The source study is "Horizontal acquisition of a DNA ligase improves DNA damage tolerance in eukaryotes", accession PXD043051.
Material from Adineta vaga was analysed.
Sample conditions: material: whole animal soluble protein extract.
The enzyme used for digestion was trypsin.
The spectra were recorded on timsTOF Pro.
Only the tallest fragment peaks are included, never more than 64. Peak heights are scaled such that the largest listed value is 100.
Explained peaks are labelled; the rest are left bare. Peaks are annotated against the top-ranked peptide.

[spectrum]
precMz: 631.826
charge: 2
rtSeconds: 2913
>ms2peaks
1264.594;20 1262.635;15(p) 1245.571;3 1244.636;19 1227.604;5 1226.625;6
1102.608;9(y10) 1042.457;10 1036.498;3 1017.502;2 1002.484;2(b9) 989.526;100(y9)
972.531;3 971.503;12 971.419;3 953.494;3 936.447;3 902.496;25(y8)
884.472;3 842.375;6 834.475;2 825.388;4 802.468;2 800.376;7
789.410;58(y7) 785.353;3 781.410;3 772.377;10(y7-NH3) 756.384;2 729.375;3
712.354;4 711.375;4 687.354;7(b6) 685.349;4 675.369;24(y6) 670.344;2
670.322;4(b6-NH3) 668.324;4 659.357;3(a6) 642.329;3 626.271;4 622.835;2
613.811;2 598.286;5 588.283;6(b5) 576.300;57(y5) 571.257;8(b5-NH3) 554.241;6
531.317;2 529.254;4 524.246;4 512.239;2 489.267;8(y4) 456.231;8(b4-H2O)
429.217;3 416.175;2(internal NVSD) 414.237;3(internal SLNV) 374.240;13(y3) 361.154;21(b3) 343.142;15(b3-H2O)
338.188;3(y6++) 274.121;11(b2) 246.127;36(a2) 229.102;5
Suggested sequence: C[+57.0215]LSLNVSDLNK
Assignment confidence: 99%
Molecular formula: C52H91N15O19S
Monoisotopic mass: 1261.6336 Da
Bonds covered: 9 of 10
Precursor neutral mass: 1261.637 Da